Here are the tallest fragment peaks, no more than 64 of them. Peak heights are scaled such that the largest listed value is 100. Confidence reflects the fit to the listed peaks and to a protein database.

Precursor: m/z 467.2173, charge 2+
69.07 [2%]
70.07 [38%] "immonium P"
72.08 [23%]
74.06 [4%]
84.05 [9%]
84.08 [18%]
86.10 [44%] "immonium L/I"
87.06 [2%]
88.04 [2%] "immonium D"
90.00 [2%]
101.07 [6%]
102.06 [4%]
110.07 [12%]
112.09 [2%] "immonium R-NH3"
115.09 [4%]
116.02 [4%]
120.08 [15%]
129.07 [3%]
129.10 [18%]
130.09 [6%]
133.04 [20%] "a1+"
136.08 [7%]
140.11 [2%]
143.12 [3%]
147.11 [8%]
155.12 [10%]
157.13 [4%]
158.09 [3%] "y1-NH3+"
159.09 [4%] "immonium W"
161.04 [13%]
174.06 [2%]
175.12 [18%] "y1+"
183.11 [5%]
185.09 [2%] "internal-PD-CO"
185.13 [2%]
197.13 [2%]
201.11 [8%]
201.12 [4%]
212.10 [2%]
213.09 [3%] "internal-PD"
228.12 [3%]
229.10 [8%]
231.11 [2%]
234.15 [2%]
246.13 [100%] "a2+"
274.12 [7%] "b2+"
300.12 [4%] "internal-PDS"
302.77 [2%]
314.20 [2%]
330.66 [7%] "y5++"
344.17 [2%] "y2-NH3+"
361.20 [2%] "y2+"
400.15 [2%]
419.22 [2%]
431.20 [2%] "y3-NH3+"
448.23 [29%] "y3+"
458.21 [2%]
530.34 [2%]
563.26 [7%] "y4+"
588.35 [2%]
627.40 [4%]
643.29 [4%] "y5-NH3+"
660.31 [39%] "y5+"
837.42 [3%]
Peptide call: C(cam)IPDSWR (0.99)
Chemical formula: C40H60N12O12S
Explained intensity: 59%
Bonds covered: 5 of 6
Measured neutral mass: 932.420 Da

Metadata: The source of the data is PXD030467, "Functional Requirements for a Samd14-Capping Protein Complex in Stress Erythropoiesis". Sample conditions: organism: Mus musculus; material: G1E-ΔEnh cells, anti-HA pulldown. The experiment used Q Exactive as its mass spectrometer.